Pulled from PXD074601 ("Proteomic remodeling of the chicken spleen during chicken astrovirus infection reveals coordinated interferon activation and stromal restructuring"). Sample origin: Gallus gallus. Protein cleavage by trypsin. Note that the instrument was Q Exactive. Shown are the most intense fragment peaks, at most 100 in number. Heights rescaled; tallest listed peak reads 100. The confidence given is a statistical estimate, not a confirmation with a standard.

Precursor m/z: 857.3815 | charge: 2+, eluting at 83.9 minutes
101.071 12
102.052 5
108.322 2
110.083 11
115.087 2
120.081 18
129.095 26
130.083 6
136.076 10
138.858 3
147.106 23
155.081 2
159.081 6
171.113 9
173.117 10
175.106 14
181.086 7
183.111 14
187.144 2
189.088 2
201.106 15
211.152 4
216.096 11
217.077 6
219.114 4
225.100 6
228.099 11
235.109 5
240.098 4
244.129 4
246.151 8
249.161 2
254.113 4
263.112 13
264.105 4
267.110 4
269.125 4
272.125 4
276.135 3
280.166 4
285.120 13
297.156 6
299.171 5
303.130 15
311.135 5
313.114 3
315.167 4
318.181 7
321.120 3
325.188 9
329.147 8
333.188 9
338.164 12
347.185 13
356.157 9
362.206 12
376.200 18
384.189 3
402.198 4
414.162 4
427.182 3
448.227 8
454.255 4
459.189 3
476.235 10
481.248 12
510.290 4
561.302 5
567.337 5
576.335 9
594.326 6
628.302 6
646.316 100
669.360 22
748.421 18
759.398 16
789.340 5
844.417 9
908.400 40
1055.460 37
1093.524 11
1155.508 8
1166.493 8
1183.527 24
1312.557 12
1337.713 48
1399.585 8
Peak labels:
* 101.07 = immonium Q
* 120.08 = immonium F
* 183.11 = b2-H2O
* 285.12 = int(TNS-H2O)
* 297.16 = b3-H2O
* 303.13 = int(TNS)
* 315.17 = b3
* 333.19 = y3
* 384.19 = b4-H2O
* 402.20 = b4
* 628.30 = y6-H2O
* 646.32 = y6
* 759.40 = y7
* 789.34 = b7-NH3
* 908.40 = y8
* 1055.46 = y9
* 1166.49 = y10-NH3
* 1183.53 = y10
* 1312.56 = y11
* 1399.59 = y12
Possible sequences:
1. VTNSEQFC(mmts)IPSETGR (firm)
Mods: methylthio (MMTS) blocking on C8
Calculated monoisotopic mass: 1712.7498 Da
Mass error: -0.8 ppm
Explained intensity: 39%
From protein: Ubiquitin carboxyl-terminal hydrolase 10 (USP10, Q5ZJN4)
Taxon: Gallus gallus
Observed mass: 1712.748 Da
Order not shown by the fragments: V1-N3, P10-E12, T13-R15